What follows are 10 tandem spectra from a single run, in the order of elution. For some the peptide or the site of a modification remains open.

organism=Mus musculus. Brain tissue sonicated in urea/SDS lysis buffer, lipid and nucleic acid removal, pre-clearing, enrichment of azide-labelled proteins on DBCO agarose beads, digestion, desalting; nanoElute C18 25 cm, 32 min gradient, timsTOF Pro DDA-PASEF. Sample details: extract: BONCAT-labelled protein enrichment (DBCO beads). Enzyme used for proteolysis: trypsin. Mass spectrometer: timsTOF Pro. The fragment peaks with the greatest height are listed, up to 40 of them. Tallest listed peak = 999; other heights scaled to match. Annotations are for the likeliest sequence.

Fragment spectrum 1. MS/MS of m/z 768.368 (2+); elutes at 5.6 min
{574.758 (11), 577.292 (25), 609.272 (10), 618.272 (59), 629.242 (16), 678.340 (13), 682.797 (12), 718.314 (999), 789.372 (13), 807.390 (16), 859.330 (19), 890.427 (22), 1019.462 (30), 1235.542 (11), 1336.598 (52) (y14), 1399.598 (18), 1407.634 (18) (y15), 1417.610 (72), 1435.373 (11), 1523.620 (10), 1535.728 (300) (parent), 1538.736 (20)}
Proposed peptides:
#1 KAPGSTSGTSQDGNTK - 0.60

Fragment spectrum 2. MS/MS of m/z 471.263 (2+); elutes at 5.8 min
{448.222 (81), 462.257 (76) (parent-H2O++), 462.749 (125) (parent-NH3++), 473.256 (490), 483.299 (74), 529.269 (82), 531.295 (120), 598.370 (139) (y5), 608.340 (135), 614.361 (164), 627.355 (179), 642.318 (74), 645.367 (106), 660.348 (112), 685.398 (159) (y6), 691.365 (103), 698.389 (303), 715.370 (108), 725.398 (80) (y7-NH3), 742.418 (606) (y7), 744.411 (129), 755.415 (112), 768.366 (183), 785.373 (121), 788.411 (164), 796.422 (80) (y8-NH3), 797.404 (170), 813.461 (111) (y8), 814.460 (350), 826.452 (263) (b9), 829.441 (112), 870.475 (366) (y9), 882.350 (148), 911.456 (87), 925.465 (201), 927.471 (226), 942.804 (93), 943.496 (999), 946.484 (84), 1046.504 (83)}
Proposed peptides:
#1 AGAGSTRPKP - 0.99
Calculated mass: 940.5090 Da
Backbone bonds with an ion: 6 of 9

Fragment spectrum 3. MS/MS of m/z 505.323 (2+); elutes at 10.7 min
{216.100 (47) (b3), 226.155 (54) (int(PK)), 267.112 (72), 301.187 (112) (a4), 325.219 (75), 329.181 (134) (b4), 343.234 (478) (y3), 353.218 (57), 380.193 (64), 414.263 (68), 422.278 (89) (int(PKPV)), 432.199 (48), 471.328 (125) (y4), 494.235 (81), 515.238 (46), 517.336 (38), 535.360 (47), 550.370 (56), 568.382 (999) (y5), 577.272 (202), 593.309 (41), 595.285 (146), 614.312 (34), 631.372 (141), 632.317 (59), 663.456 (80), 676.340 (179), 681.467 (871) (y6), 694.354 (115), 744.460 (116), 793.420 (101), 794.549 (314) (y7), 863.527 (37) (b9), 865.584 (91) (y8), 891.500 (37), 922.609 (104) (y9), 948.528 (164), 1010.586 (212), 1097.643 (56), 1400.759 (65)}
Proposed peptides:
#1 SGAILPKPVK - 0.99
Calculated mass: 1008.6332 Da
Backbone bonds with an ion: 8 of 9

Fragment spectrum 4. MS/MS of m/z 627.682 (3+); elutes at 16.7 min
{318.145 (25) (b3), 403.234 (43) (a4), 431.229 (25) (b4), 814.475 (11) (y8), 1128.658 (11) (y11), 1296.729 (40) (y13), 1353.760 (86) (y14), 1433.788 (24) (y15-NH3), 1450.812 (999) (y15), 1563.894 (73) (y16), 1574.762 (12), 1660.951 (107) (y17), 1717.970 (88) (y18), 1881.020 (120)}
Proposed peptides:
#1 YGPLPGPAASRPATVGLTR - 0.90
Calculated mass: 1880.0268 Da
Backbone bonds with an ion: 8 of 18

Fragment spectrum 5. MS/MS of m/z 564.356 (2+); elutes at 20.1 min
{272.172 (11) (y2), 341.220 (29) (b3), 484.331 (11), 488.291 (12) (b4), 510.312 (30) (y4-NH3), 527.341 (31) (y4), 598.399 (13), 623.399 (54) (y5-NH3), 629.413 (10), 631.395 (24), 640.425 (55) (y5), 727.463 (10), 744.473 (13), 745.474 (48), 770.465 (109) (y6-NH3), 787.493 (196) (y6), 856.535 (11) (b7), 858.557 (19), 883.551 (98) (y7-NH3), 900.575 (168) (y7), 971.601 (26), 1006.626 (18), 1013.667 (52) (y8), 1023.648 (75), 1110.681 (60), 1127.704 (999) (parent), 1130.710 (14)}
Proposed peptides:
#1 NIIFLVRPR - 0.99
Calculated mass: 1126.6975 Da
Backbone bonds with an ion: 6 of 8

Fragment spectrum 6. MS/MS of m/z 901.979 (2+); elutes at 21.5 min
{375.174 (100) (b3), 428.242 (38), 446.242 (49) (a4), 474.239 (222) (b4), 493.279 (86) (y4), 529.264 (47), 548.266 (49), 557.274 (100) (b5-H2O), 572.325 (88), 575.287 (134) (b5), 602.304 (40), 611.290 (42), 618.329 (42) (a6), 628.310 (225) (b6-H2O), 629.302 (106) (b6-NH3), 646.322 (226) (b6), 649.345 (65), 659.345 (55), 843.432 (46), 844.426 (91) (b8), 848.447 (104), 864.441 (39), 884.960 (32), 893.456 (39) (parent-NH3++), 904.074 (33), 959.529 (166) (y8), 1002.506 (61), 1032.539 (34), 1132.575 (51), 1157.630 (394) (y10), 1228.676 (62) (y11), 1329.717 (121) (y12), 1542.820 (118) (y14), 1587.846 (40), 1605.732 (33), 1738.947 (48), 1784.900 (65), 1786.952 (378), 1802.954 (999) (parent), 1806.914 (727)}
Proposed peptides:
#1 M[Oxidation]LNVTAPTPQQLQAFK - 0.90
Calculated mass: 1801.9397 Da
Backbone bonds with an ion: 7 of 15

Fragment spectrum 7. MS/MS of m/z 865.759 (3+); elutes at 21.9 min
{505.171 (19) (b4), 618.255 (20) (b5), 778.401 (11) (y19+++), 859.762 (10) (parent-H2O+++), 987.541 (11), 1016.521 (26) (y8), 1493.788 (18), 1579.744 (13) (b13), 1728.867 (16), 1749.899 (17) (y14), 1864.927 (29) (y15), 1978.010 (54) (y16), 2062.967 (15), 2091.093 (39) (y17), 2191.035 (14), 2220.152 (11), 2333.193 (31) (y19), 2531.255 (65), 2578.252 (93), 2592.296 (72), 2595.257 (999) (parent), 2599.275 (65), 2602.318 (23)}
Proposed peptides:
#1 DM[Oxidation]NQILDAYENKKPFYLYTGR - 0.90
Calculated mass: 2594.2475 Da
Backbone bonds with an ion: 6 of 20

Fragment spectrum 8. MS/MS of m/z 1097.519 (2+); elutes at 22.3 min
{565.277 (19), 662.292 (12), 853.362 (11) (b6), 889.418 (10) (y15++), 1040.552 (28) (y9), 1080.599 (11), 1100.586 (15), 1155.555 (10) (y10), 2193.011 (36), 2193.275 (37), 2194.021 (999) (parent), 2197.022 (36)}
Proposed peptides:
#1 WTEC[Carbamidomethyl]LYSVDPATFDAYKK - 0.60

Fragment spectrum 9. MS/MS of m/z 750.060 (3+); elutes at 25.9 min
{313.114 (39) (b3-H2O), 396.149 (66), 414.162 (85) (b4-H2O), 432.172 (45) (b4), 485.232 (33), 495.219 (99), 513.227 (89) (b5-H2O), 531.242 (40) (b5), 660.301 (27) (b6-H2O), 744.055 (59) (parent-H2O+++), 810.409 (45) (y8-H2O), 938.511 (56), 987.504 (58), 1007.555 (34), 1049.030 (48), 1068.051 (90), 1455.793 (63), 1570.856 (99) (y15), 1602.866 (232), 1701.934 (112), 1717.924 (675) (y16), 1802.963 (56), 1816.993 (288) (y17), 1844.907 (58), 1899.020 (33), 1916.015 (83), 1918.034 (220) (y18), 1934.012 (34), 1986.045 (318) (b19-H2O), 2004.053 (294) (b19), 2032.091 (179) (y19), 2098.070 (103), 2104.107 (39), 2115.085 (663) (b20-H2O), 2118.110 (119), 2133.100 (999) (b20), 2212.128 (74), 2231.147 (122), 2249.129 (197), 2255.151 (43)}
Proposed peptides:
#1 ESNTVFSFLGLKPRPASTAEP - 0.90
Calculated mass: 2247.1535 Da
Backbone bonds with an ion: 7 of 20

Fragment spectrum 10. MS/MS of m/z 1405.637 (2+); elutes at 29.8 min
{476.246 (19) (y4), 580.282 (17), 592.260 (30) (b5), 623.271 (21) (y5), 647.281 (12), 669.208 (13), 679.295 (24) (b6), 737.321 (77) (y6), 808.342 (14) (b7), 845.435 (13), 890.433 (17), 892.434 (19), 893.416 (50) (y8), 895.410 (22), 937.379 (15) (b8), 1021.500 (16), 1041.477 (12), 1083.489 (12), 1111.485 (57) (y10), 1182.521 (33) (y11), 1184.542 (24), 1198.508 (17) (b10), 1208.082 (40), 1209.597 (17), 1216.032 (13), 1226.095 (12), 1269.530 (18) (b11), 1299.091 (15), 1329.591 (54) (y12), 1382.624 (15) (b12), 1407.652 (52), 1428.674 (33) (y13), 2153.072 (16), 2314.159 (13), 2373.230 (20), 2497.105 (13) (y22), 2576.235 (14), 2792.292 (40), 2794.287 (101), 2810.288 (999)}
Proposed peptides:
#1 DVVDYSEENFAIVFAAM[Oxidation]GVNM[Oxidation]ETAR - 0.99
Calculated mass: 2809.2575 Da
Backbone bonds with an ion: 15 of 24